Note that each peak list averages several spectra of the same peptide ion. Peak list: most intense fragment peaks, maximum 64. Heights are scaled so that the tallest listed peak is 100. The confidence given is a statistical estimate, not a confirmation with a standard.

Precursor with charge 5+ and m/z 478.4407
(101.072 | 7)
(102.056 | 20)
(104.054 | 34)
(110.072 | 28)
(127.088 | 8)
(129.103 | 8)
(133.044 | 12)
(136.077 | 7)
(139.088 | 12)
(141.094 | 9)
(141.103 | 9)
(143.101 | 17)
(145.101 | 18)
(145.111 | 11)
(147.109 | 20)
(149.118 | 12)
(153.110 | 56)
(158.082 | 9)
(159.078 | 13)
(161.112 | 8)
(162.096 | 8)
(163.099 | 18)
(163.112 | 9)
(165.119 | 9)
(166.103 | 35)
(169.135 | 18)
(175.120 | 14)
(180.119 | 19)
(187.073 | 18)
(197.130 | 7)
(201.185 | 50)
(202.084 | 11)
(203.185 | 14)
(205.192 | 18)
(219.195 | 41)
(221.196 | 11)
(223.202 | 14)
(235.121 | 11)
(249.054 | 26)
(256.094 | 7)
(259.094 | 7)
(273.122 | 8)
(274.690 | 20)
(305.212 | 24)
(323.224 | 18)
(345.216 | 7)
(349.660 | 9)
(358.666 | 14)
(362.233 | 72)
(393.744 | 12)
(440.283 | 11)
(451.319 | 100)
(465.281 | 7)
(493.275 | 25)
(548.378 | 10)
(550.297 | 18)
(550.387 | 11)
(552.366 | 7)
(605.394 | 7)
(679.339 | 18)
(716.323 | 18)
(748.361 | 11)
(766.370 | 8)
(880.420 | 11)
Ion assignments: y1+ (451.319); y2+ (550.387); b1+ (362.233); b2+ (493.275); b3+ (550.297); b4+ (679.339); b5+ (766.370); b6+ (880.420); b5-H2O+ (748.361); a2+ (465.281); TGN internal (273.122); imm. E (102.056); imm. M (104.054); imm. C(cam) (133.044); intact tag (305.212)
Best candidate: (itraq8)-GMGESNPVTGNTC(cam)DNVK(itraq8)
ID confidence: 99%
Modified residues: an iTRAQ 8-plex tag on the N-terminus, carbamidomethylation on C13 and an iTRAQ 8-plex tag on K17; Elemental formula: C83[13C]14H162N28[15N]2O35S2; Calculated monoisotopic mass: 2387.1671 Da; Backbone bonds with an ion: 8 of 16; Source protein: Outer membrane protein A (ompA, P0A910); Position in protein: 299-315; Order not fixed by the main ion series: P7-N15

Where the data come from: The sample originates from Escherichia coli. Ion dissociation was performed by HCD.